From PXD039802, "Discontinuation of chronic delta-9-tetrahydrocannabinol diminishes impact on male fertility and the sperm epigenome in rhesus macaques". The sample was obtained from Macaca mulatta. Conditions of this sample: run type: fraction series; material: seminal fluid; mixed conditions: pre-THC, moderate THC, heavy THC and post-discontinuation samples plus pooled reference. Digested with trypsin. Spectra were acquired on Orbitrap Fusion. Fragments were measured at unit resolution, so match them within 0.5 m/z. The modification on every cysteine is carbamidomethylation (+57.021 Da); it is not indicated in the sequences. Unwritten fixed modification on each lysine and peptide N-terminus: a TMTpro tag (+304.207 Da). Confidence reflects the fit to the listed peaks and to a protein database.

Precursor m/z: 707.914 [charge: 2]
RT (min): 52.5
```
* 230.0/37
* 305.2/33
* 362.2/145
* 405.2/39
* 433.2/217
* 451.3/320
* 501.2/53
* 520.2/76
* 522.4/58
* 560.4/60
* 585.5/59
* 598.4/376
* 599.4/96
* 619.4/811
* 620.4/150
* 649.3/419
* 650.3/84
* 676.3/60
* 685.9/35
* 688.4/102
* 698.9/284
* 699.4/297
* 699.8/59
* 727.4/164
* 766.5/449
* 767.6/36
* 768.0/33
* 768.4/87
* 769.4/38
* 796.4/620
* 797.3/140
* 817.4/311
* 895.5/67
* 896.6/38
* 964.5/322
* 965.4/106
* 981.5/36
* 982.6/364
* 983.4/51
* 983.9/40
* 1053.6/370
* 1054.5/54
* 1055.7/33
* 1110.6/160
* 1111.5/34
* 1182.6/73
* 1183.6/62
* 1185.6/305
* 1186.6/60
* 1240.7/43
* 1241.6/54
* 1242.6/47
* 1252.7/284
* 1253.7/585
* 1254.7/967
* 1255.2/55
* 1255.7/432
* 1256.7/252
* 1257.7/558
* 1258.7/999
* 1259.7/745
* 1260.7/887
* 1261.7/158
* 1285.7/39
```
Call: QSEFPAK
Certainty: high, 99%
Modifications: only the fixed ones; Elemental formula: C52[13C]14H105N11[15N]4O18; Calculated mass: 1413.8113 Da; Intensity explained: 34%; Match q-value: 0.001; Observed mass: 1413.813 Da
Assigned peaks:
- 619.4: y3
- 796.4: b4
- 766.5: y4
- 649.3: b3
- 982.6: y6
- 964.5: b6
- 451.3: y1
- 698.9: precursor-H2O^2+
- 433.2: b1
- 620.4: y3 isotope
- 797.3: b4 isotope
- 965.4: b6 isotope
- 768.4: a4
- 650.3: b3 isotope
- 520.2: b2
- 895.5: y5
- 522.4: y2
- 983.4: y6 isotope
- 405.2: a1
- 896.6: y5 isotope
- 767.6: y4 isotope